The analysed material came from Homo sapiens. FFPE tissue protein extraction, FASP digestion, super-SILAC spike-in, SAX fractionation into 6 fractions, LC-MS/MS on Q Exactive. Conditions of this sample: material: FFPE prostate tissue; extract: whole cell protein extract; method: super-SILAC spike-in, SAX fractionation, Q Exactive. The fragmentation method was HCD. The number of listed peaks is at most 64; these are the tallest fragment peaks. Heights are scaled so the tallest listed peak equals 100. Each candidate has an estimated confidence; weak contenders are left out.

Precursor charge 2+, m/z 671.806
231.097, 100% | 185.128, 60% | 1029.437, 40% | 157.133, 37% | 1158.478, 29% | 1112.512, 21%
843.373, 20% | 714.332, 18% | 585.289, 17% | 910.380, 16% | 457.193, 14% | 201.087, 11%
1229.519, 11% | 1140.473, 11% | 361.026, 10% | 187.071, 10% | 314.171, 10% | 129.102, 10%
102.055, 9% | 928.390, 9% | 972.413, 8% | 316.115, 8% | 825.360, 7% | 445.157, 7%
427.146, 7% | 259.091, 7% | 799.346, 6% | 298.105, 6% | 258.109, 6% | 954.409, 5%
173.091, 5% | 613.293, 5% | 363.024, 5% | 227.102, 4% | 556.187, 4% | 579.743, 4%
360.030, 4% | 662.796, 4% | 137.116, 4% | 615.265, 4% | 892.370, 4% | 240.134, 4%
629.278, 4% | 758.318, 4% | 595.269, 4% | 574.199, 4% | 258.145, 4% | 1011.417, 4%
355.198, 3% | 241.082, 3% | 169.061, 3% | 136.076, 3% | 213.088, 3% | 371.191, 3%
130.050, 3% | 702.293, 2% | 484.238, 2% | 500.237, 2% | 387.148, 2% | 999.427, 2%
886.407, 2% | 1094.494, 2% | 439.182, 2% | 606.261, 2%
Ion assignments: 231.097 (y2); 457.193 (y4); 585.289 (y5); 714.332 (y6); 843.373 (y7); 972.413 (y8); 1029.437 (y9); 1158.478 (y10); 579.743 (y10^2); 1229.519 (y11); 615.265 (y11^2); 185.128 (b2); 314.171 (b3); 371.191 (b4); 500.237 (b5); 629.278 (b6); 758.318 (b7); 886.407 (b8); 1112.512 (b10); 213.088 (y2-H2O); 439.182 (y4-H2O); 825.360 (y7-H2O); 954.409 (y8-H2O); 1011.417 (y9-H2O); 1140.473 (y10-H2O); 606.261 (y11-H2O^2); 1094.494 (b10-H2O); 157.133 (a2); 662.796 (precursor-H2O^2); 169.061 (int(EG-H2O)); 173.091 (int(AE-CO)); 187.071 (int(EG)); 201.087 (int(AE)); 227.102 (int(PE)); 240.134 (int(EK-H2O)); 241.082 (int(EE-H2O)); 258.109 (int(AEG)); 258.145 (int(EK)); 259.091 (int(EE)); 298.105 (int(EGE-H2O)); 316.115 (int(EGE)); 355.198 (int(EKP)); 387.148 (int(AEGE)); 445.157 (int(EGEE)); 484.238 (int(EEKP)); 102.055 (imm. E)
Peptide: LAEGEEEKPEPD - very strong
Calculated monoisotopic mass: 1341.5936 Da
Backbone bonds with an ion: 9 of 11
Protein's organism: Homo sapiens
Precursor neutral mass: 1341.597 Da
Order not shown by the fragments: P9-E10, P11-D12